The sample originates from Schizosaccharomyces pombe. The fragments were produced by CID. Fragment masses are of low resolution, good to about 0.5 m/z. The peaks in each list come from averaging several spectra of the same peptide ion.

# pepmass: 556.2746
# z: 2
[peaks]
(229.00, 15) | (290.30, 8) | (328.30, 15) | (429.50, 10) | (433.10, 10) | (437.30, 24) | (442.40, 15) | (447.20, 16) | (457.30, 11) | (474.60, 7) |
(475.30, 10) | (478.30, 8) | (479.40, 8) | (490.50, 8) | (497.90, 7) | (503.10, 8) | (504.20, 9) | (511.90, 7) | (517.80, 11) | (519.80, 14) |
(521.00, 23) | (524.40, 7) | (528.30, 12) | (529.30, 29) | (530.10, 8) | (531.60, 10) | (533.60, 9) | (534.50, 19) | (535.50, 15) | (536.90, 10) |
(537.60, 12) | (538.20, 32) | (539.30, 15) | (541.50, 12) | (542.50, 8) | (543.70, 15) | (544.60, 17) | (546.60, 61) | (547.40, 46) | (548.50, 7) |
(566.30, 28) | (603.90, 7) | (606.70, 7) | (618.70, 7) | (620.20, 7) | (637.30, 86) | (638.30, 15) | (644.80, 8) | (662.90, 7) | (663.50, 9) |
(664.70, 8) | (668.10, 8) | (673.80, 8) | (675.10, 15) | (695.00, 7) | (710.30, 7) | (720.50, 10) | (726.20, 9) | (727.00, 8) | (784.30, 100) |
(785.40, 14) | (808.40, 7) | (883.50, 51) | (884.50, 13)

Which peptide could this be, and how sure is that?
LDVFAEFDR
Conf.: firm, 99%
Alternative assignments: n/a

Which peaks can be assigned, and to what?
- 229.00: b2
- 290.30: y2
- 328.30: b3
- 437.30: y3
- 442.40: y7^2+
- 457.30: b4-H2O
- 475.30: b4
- 528.30: b5-H2O
- 566.30: y4
- 637.30: y5
- 638.30: y5 iso1
- 784.30: y6
- 785.40: y6 iso1
- 883.50: y7
- 884.50: y7 iso1